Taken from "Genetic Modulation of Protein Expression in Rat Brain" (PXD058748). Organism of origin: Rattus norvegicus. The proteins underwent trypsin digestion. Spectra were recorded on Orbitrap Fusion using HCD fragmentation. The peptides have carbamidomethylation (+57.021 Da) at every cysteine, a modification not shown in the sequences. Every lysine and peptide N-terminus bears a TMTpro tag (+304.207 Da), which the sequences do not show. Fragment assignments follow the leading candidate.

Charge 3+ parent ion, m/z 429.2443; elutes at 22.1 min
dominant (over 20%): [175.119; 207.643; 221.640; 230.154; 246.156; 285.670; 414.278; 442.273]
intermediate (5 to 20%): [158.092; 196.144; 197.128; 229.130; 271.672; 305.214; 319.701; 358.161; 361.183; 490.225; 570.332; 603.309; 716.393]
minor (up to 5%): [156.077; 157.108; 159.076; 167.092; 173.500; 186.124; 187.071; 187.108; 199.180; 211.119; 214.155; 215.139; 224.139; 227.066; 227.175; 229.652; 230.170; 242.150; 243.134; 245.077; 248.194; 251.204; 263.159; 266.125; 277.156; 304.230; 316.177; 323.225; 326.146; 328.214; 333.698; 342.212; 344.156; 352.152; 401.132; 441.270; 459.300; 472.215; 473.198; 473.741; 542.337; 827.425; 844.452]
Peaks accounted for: y2 246.156, b1 442.273, a1 414.278, b2^2 285.670, y1 175.119, b1^2 221.640, whole tag 305.214, y5 603.309, y1-17 158.092, y2-17 229.130, y3 361.183, y4 490.225, y6 716.393, b2 570.332, int(LED) 358.161, int(LL-28) 199.180, y3-17 344.156, int(QL-28) 214.155, int(LE-28) 215.139, int(LE) 243.134, y7-17 827.425, b3^2 342.212, int(ED) 245.077, y4-18 472.215, a2 542.337, int(DA-28) 159.076, int(LL) 227.175, b2-17^2 277.156, y4-17 473.198, y7 844.452, b3-17^2 333.698, int(DA) 187.071, int(ED-18) 227.066, int(QL) 242.150, y1-18 157.108
Peptide call: HQLLEDAR, probability 0.99
Mods: only the fixed ones; Formula: C49[13C]7H93N15[15N]2O17; Monoisotopic mass: 1284.7111 Da; Cleavages seen: 7 of 7; Measured neutral mass: 1284.711 Da